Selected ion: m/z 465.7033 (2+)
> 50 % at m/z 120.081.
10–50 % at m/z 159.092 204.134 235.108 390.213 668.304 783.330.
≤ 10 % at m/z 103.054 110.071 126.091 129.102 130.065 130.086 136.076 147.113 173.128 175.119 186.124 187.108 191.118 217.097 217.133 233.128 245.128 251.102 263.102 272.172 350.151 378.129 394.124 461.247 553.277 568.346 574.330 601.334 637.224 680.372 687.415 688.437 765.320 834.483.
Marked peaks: 120.081 = immonium F, 129.102 = y1-H2O, 130.086 = y1-NH3, 136.076 = immonium Y, 147.113 = y1, 159.092 = immonium W, 186.124 = y2-H2O, 187.108 = y2-NH3, 204.134 = y2, 235.108 = a2, 263.102 = b2, 350.151 = internal YW, 378.129 = b3, 390.213 = y3, 394.124 = internal DDY, 553.277 = y4, 668.304 = y5, 765.320 = y6-H2O, 783.330 = y6
Rank 1: FDDYWGK 99%
Elemental formula: C45H55N9O13 | Calculated monoisotopic mass: 929.3919 Da | Precursor mass error: +0.1 ppm | Backbone bonds with an ion: 6 of 6 | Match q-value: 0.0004 | Neutral mass: 929.392 Da

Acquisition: enzyme=trypsin. Instrument: Orbitrap Exploris 480; fragmentation: HCD.